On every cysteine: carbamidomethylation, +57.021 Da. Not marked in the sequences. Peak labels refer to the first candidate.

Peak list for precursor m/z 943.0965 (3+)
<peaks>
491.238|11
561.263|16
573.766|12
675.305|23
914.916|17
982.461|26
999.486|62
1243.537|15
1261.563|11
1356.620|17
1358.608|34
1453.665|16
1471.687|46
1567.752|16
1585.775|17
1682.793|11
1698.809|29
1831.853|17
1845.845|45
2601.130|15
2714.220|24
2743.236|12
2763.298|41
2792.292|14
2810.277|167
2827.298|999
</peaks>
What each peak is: 561.263 [y4+] | 675.305 [y5+] | 999.486 [y8+] | 573.766 [y9++] | 1243.537 [y10+] | 1356.620 [y11+] | 1358.608 [b11+] | 1471.687 [b12+] | 914.916 [b15++] | 982.461 [y8-NH3+] | 491.238 [y8-H2O++] | 1453.665 [b12-H2O+] | 1567.752 [b13-NH3+] | 2827.298 [p+]
Candidate: FNKDQQSAFYEILN(-17.03)M(+15.99)PNLNEEQR
How sure: about even, 40%
Measured neutral mass: 2826.268 Da

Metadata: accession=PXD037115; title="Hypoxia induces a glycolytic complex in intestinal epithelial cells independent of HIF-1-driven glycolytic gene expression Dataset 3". Taxon: Homo sapiens. Sample conditions: strain: Caco-2; material: cells. Proteolytic enzyme: trypsin. Which instrument? Q Exactive. These are deconvoluted peaks, so an ion of higher charge, the precursor included, can appear at its 1+ m/z.